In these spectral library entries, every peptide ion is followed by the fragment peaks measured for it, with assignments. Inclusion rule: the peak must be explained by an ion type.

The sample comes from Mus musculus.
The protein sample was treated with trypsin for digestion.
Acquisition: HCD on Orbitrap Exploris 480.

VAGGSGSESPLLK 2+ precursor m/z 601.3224
129.102 100 y1-H2O
130.087 16 y1-NH3
143.118 31 a2
147.113 29 y1
171.113 21 b2
470.333 19 y4
557.367 10 y5
830.463 17 y8
1031.535 28 y11
1102.569 10 y12
Match probability: 99%

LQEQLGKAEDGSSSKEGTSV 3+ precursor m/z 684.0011
118.086 18 y1
143.118 46 internal-LG-CO
171.113 24 internal-LG
186.123 26 internal-GK
205.118 30 y2
225.123 43 b2-NH3
240.098 24 internal-QE-H2O
242.150 100 b2
258.109 45 internal-QE
353.181 15 b3-H2O
371.191 23 b3
620.330 16 y6
707.356 26 y7
719.836 24 y15++
776.377 21 y16++
794.387 29 y8
831.897 16 y17-NH3++
895.926 17 y18-H2O++
904.932 33 y18++
938.443 36 y10
960.448 16 y19-NH3++
1053.466 23 y11
1182.514 18 y12
1253.546 30 y13
Match probability: 99%